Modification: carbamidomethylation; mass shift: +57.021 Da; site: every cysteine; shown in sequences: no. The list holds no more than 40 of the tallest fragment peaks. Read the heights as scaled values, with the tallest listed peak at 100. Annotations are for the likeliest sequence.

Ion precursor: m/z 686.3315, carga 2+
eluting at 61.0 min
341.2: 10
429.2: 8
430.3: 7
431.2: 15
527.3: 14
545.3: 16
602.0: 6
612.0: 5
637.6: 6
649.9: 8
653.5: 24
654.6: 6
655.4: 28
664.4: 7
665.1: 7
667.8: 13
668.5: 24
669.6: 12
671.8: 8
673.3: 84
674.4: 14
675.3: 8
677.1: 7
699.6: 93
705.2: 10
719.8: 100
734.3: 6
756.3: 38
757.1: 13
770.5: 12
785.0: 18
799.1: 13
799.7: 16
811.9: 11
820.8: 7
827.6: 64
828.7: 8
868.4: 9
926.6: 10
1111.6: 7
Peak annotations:
y7: 699.6
y9: 827.6
y10: 926.6
b7: 673.3
b12: 1111.6
b3-H2O: 341.2
b4-NH3: 429.2
b5-H2O: 527.3
b7-H2O: 655.4
b5 or y5: 545.3
y8 or b8: 770.5
b7 13C: 674.4
y9 13C: 828.7
Best match: GDWSVGAPGGVQEI
Match probability: 99%
PTMs: none
Monoisotopic mass: 1370.6466 Da
Error: +1.3 ppm
Bond coverage: 4 of 13
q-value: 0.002
Organism: Homo sapiens

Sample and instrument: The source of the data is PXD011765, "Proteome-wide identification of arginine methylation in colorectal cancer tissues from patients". The sample material stems from Homo sapiens. Experimental condition: material: colon tumour tissue, pooled from 10 patients; clinical group: colorectal cancer stage II and III. The digestion used trypsin. Mass spectrometer LTQ Orbitrap Velos, fragmentation CID. Fragment tolerance: 0.5 m/z.